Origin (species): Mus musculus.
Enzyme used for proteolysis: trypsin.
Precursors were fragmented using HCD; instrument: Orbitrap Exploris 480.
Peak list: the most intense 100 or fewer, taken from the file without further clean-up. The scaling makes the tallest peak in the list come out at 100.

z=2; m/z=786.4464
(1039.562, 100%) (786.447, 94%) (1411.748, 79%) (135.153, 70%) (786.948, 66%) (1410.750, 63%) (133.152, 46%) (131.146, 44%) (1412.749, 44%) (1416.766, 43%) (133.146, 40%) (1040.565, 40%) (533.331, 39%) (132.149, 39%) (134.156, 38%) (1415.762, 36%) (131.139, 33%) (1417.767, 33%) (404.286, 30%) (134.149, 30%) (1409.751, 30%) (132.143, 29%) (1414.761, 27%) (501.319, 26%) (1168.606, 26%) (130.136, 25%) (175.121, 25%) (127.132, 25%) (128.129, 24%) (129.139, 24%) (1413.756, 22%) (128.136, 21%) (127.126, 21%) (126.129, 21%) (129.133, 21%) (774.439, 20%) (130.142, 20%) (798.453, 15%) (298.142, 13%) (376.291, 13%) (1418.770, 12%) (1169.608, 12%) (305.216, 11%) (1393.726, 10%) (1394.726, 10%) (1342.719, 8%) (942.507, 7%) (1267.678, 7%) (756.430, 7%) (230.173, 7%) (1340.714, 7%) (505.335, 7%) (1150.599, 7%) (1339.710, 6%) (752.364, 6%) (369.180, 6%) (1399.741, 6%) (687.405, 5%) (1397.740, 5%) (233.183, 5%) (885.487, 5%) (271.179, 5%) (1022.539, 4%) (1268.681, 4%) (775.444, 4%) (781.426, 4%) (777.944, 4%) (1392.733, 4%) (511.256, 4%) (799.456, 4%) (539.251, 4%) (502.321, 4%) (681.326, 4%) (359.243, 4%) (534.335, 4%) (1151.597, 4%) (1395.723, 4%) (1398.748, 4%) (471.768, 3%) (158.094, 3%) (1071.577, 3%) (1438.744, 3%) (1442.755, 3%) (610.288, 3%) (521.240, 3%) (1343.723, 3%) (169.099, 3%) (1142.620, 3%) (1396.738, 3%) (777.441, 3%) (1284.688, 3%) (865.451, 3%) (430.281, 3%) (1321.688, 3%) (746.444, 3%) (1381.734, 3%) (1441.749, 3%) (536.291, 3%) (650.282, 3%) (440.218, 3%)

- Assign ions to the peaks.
  y1 +R 175.121
y3 +AL 359.243
y4 +A 430.281
y5 +A 501.319
y8 +PAE 798.453
y9 +S 885.487
y10 +G 942.507
y11 +P 1039.562
y12 +E 1168.606
b1 +[+304.2071]-V 404.286
b2 +E 533.331
b4 +PG 687.405
b5 +S 774.439
b8 +PAE 1071.577
b9 +A 1142.620
b11 +AA 1284.688
y1-NH3 158.094
y2-NH3 271.179
y8-NH3 781.426
y11-NH3 1022.539
y12-H2O 1150.599
b5-H2O 756.430
a1 376.291
a2 505.335
a5 746.444
precursor-H2O^2+ 777.441
precursor^2+ 786.447
int PA 169.099
int PAE 298.142
int PAEA 369.180
int PAEAA 440.218
int PAEAAA 511.256
int PGSPAE 539.251
intact tag 305.216
reporter ion 126.129
reporter ion 127.126
reporter ion 127.132
reporter ion 128.129
reporter ion 128.136
reporter ion 129.133
reporter ion 129.139
reporter ion 130.136
reporter ion 130.142
reporter ion 131.139
reporter ion 131.146
reporter ion 132.143
reporter ion 132.149
reporter ion 133.146
reporter ion 133.152
reporter ion 134.149
reporter ion 134.156
reporter ion 135.153
y5 isotope 502.321
b2 isotope 534.335
b5 isotope 775.444
precursor-H2O^2+ isotope 777.944
precursor^2+ isotope 786.948
y8 isotope 799.456
y11 isotope 1040.565
y12-H2O isotope 1151.597
y12 isotope 1169.608

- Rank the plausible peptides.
  [+304.2071]-VEPGSPAEAAALR (confident)

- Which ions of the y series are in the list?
  y1, y3, y4, y5, y8, y9, y10, y11 and y12.

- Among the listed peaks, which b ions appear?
  b1, b2, b4, b5, b8, b9 and b11.